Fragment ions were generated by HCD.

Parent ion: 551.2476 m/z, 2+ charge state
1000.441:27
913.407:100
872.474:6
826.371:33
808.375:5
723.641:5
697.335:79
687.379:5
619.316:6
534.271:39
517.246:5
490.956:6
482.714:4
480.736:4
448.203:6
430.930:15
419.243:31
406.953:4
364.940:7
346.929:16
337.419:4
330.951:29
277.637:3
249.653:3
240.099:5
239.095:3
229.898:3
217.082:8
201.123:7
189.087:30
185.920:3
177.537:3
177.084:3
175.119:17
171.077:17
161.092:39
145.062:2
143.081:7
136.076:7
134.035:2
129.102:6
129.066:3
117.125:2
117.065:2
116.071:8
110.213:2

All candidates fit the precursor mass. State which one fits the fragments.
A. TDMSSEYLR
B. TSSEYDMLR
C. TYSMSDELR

Answer B: TSSEYDMLR. How many b and y ions does each candidate match? 3 for A, 8 for B and 3 for C.

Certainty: confident
Annotation: 136.076 = imm Y; 161.092 = a2; 171.077 = b2-H2O; 175.119 = y1; 189.087 = b2; 217.082 = int(SE); 419.243 = y3; 448.203 = y7-H2O++; 517.246 = y4-NH3; 534.271 = y4; 697.335 = y5; 826.371 = y6; 913.407 = y7; 1000.441 = y8